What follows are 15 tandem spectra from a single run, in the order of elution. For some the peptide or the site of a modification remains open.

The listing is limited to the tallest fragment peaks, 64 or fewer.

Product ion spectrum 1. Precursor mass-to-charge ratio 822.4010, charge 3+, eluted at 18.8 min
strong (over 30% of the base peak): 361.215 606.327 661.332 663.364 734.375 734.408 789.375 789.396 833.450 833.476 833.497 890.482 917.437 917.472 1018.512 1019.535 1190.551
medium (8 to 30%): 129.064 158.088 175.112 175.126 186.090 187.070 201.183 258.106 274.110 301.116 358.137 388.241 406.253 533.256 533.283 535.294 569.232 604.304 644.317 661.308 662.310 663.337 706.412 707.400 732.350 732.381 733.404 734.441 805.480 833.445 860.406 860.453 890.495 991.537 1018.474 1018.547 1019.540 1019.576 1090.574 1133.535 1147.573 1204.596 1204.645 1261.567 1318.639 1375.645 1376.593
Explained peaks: y3 +SVR 361.215, y6 +AGD 604.304, y7 +G 661.332, y8 +A 732.350, y9 +G 789.375, y10 +A 860.406, y11 +G 917.437, y12 +T 1018.474, y13 +D 1133.535, y14 +G 1190.551, y15 +A 1261.567, y17 +GG 1375.645, b1 +[iTRAQ8plex]-T 406.253, b2 +E 535.294, b4 +AG 663.364, b5 +A 734.408, b6 +V 833.476, b7 +G 890.495, b8 +E 1019.535, b9 +A 1090.574, b10 +G 1147.573, b11 +G 1204.596, a8 991.537, int AG 129.064, int GE 187.070, int EAG 258.106
Peptide call: [iTRAQ8plex]-TEAGAVGEAGGAGDTGAGAGAGDSVR (prob. 99%)
Theoretical neutral mass: 2464.1733 Da
Intensity explained: 50%
Bond coverage: 20 of 25
Species: Felis catus

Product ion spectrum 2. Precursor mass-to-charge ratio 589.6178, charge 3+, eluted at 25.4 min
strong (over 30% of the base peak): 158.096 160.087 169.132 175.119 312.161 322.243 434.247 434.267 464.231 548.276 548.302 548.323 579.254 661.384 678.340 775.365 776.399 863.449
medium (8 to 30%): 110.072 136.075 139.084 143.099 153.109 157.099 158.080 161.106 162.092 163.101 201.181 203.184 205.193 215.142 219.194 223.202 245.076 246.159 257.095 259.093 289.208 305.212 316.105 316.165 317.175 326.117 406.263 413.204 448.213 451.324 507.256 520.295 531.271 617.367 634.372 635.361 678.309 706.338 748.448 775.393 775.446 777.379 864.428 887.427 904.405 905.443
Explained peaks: y1 +R 175.119, y2 +A 246.159, y4 +MS 464.231, y5 +D 579.254, y7 +PV 775.365, y8 +E 904.405, b1 +[iTRAQ8plex]-E 434.247, b2 +N 548.302, b3 +I 661.384, b5 +SD 863.449, y3-NH3 316.165, b2-NH3 531.271, a1 406.263, a2 520.295, intact tag 305.212
Peptide call: [iTRAQ8plex]-ENISDEPVDMSAR (prob. 99%)
Theoretical neutral mass: 1765.8459 Da
Intensity explained: 35%
Bond coverage: 9 of 12
Species: Felis catus

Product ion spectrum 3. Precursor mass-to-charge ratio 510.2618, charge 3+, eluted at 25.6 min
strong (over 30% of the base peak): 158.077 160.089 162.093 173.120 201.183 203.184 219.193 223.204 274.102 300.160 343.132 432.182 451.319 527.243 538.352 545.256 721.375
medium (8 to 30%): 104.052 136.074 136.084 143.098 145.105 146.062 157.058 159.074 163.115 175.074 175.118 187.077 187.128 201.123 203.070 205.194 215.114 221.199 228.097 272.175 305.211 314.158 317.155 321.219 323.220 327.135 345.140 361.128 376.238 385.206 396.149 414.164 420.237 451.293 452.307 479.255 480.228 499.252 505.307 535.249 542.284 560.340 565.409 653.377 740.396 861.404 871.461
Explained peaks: no ion series assigned
Peptide call: unidentified

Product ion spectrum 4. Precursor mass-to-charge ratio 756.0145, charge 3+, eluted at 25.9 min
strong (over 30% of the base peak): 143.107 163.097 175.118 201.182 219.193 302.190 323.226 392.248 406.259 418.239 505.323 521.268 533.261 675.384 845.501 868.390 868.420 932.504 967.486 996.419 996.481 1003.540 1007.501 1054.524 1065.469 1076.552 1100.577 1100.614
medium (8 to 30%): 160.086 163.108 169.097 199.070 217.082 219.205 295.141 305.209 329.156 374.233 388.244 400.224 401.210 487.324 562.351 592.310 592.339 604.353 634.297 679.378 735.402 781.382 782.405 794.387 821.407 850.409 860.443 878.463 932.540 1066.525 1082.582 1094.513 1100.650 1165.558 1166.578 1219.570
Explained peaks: y1 +R 175.118, y4 +GSV 418.239, y5 +D 533.261, y7 +FT 781.382, y8 +S 868.420, y9 +V 967.486, y10 +S 1054.524, b1 +[iTRAQ8plex]-S 392.248, b5 794.387, y4-H2O 400.224, y4-NH3 401.210, y8-H2O 850.409, y11-H2O 1165.558, b8-H2O 1065.469
Peptide call: [iTRAQ8plex]-SEASDSDSESVSFTDGSVR (prob. 99%)
Theoretical neutral mass: 2265.0187 Da
Intensity explained: 26%
Bond coverage: 9 of 18
Species: Felis catus

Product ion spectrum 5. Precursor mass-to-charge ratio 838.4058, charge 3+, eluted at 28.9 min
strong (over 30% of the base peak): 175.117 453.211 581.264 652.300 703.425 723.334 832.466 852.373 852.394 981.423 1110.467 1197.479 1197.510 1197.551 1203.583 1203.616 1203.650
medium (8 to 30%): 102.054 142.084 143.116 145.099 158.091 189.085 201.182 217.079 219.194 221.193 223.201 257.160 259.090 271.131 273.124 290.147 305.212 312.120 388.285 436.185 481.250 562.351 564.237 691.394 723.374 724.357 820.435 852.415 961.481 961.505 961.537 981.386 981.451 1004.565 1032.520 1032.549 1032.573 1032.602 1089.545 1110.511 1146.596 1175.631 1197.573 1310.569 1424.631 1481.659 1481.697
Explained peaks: y1 +R 175.117, y2 +D 290.147, y3 +Y 453.211, y4 +Q 581.264, y5 +A 652.300, y6 +A 723.334, y7 +E 852.394, y8 +E 981.423, y9 +E 1110.467, y10 +S 1197.510, y11 +I 1310.569, y13 +GG 1424.631, y14 +G 1481.659, b1 +[Acetyl]-V 142.084, b2 +E 271.131, b3 +K[iTRAQ8plex] 703.425, b4 +E 832.466, b5 +E 961.505, b6 +A 1032.549, b8 +GG 1146.596, b9 +G 1203.616, y1-NH3 158.091, y2-NH3 273.124, y3-NH3 436.185, y4-NH3 564.237, int SE-CO 189.085, int SE 217.079, int EE 259.090, int EK[iTRAQ8plex] 562.351, int EK[iTRAQ8plex]E 691.394, int EK[iTRAQ8plex]EE 820.435, imm. E 102.054, intact tag 305.212
Peptide call: [Acetyl]-VEK[iTRAQ8plex]EEAGGGISEEEAAQYDR (prob. 99%)
Theoretical neutral mass: 2512.1872 Da
Intensity explained: 63%
Bond coverage: 19 of 19
Species: Felis catus

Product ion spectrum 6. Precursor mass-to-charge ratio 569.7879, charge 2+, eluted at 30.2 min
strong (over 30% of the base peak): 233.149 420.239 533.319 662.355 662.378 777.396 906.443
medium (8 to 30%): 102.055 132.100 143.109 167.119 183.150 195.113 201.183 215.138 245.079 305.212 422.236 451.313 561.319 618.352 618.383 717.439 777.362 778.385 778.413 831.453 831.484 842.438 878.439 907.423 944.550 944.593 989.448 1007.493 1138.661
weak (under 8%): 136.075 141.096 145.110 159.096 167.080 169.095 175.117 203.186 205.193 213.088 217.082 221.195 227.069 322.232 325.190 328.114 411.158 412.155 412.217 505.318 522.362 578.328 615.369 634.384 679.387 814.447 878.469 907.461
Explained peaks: no ion series assigned
Peptide call: no reliable match

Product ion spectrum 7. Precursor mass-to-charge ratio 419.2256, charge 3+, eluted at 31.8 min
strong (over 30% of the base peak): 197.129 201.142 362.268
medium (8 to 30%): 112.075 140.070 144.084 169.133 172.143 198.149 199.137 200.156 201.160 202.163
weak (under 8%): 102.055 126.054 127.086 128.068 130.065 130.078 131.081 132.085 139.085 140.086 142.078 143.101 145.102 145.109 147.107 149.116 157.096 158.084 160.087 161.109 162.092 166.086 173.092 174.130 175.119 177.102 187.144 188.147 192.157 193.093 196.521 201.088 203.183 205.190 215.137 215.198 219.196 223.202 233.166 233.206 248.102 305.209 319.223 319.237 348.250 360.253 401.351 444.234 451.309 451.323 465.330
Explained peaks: no ion series assigned
Peptide call: unidentified

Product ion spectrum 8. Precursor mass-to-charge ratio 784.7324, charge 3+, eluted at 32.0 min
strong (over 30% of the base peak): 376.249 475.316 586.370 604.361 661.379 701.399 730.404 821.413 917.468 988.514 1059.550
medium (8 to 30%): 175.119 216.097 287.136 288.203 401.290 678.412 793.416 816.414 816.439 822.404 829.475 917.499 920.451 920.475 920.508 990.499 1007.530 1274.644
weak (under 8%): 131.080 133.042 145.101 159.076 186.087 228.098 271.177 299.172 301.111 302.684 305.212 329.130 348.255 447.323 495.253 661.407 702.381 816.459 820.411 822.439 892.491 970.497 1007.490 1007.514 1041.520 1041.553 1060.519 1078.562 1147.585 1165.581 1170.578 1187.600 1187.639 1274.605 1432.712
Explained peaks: y1 +R 175.119, y2 +L 288.203, y3 +L 401.290, y5 +GQ 586.370, y6 +D 701.399, y7 +D 816.414, y8 +T 917.468, y9 +A 988.514, y10 +A 1059.550, y11 +Q 1187.600, y12 +S 1274.644, y14 +SA 1432.712, b1 +[iTRAQ8plex]-A 376.249, b2 +V 475.316, b3 +E 604.361, b4 +G 661.379, b5 +C[Carbamidomethyl] 821.413, b6 +V 920.475, b7 +S 1007.514, b8 +A 1078.562, b9 +S 1165.581, y2-NH3 271.177, y9-H2O 970.497, y10-H2O 1041.520, y11-NH3 1170.578, b8-H2O 1060.519, b9-H2O 1147.585, a1 348.255, a2 447.323, a5 793.416, a6 892.491, int SA-CO 131.080, int SA 159.076, int GQ 186.087, int SQ 216.097, int ASQ 287.136, int GQL 299.172, imm. C(cam) 133.042, intact tag 305.212
Peptide call: [iTRAQ8plex]-AVEGC[Carbamidomethyl]VSASQAATDDGQLLR (prob. 99%)
Theoretical neutral mass: 2351.1694 Da
Intensity explained: 78%
Bond coverage: 18 of 19
Species: Felis catus

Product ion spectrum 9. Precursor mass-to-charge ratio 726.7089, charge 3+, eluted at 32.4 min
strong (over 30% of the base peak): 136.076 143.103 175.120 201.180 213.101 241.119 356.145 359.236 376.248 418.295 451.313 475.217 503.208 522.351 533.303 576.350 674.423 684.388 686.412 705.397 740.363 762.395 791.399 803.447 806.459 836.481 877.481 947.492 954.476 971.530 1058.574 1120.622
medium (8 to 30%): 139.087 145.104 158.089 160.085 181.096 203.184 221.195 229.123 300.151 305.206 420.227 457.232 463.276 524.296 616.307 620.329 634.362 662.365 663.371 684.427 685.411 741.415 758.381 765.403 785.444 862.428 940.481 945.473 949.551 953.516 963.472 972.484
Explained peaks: y1 +R 175.120, y3 +IA 359.236, y6 +PLD 684.388, y7 +T 785.444, y9 +GE 971.530, b1 +[iTRAQ8plex]-A 376.248, b2 +S 463.276, b3 +I 576.350, b4 +E 705.397, b5 +T 806.459, b6 +A 877.481, y1-NH3 158.089, y4-NH3 457.232, y4-NH3²⁺ 229.123, y9-H2O 953.516, y9-NH3 954.476
Peptide call: [iTRAQ8plex]-ASIETANESGETPLDIAR (prob. 99%)
Theoretical neutral mass: 2177.1119 Da
Intensity explained: 25%
Bond coverage: 11 of 17
Species: Felis catus

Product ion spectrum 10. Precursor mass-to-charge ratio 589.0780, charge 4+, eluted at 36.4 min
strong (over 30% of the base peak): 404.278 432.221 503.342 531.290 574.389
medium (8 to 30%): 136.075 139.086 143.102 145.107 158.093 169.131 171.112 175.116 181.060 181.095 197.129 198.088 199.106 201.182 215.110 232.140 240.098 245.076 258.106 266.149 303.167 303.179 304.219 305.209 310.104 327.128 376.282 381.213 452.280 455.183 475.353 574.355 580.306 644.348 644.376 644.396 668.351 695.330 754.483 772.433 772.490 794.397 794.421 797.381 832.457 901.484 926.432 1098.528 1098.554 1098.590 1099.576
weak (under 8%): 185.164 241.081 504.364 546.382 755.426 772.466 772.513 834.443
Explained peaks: y1 +R 175.116, y2 +G 232.140, y3 +A 303.179, y5 +EV 531.290, y5²⁺ 266.149, y6 +L 644.376, b1 +[iTRAQ8plex]-V 404.278, y1-NH3 158.093, a1 376.282
Peptide call: [iTRAQ8plex]-VHLFEVEQPQVVLEVAGR (prob. 45%)

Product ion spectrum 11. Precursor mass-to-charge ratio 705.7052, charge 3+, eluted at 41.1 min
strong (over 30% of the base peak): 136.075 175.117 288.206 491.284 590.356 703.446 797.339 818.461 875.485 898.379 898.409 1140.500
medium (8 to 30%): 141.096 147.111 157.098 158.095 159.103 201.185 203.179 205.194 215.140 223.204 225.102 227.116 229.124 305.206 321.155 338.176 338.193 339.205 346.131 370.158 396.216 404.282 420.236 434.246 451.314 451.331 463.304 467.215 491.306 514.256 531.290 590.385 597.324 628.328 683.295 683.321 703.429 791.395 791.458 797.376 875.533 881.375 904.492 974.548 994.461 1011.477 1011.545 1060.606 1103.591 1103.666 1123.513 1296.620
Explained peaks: no ion series assigned
Peptide call: unknown

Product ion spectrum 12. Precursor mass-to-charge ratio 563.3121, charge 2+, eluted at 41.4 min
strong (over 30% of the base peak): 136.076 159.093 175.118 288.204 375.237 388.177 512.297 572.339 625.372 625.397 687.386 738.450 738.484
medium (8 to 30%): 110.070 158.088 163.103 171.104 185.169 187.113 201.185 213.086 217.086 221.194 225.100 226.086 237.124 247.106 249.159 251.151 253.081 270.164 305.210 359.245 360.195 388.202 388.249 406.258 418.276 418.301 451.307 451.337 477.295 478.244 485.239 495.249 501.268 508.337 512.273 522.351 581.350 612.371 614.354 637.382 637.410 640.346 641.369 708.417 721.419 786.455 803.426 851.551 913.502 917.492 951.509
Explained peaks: no ion series assigned
Peptide call: unknown

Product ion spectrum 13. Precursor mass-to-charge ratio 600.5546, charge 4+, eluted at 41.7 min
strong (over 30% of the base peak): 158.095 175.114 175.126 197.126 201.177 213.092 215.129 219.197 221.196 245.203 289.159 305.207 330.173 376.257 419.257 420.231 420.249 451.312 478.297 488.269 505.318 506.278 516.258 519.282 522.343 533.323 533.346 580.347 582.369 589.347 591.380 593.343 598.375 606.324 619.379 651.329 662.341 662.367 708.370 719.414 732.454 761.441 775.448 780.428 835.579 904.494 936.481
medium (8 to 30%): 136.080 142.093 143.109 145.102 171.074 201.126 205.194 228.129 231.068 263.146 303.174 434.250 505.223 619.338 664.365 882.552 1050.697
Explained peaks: y5 519.282, y6 +S 606.324, y7 +I 719.414, b1 +[iTRAQ8plex]-N 419.257, b2 +S 506.278, b3 +L 619.379, b4 +L 732.454, y1-NH3 158.095, b2-H2O 488.269, a2 478.297, a3 591.380
Peptide call: [iTRAQ8plex]-NSLLAGGDDDTMSVISGISSR (prob. 90%)
Theoretical neutral mass: 2398.1953 Da
Intensity explained: 20%
Bond coverage: 7 of 20
Species: Felis catus

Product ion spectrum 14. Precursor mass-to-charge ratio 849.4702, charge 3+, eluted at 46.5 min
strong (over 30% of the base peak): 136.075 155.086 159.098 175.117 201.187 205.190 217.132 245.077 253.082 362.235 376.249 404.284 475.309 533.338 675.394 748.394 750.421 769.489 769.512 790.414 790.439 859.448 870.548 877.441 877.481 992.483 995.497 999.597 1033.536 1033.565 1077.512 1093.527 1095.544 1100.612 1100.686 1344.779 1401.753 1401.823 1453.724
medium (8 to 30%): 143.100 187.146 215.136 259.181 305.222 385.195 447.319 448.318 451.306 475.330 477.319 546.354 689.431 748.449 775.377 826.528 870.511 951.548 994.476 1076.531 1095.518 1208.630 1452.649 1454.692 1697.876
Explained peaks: y1 +R 175.117, y7 769.489, y8 +T 870.548, y9 +E 999.597, y10 +T 1100.612, y13 +GPF 1401.753, b1 +[iTRAQ8plex]-V 404.284, b2 +A 475.309, b3 +A 546.354, b4 +E 675.394, y7-H2O²⁺ 376.249, b6-NH3 859.448, a2 447.319
Peptide call: [iTRAQ8plex]-VAAENSVGIGPFTETPTALVIR (prob. 90%)
Theoretical neutral mass: 2545.4059 Da
Intensity explained: 26%
Bond coverage: 10 of 21
Species: Felis catus

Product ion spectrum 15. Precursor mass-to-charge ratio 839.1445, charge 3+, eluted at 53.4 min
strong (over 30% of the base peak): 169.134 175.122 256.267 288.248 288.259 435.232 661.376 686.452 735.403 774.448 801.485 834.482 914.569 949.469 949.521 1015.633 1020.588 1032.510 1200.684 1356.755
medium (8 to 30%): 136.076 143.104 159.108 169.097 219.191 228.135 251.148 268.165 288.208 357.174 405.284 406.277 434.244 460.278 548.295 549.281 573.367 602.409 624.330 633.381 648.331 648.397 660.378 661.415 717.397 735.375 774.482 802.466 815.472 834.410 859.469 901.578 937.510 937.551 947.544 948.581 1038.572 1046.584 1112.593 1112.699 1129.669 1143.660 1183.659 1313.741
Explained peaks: y1 +R 175.122, y2 +I 288.208, y5 +LTA 573.367, y6 +I 686.452, y7 +D 801.485, y8 +I 914.569, y9 +T 1015.633, y10 +N 1129.669, b3 +[iTRAQ8plex]-TLE 648.397, b5 +SV 834.482, b6 +D 949.521, b7 +P 1046.584, b4-H2O 717.397, int LGG 228.135
Peptide call: [iTRAQ8plex]-TLESVDPLGGLNTIDILTAIR (prob. 99%)
Theoretical neutral mass: 2514.4212 Da
Intensity explained: 24%
Bond coverage: 12 of 20

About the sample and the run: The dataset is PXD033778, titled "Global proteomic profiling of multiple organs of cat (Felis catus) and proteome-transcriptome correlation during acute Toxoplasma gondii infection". Sample from Felis catus. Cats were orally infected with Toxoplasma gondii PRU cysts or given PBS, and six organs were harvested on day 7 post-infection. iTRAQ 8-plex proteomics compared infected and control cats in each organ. Experimental condition: time: 7 days post-infection. The enzyme used for digestion was trypsin. For these measurements the instrument was TripleTOF 5600.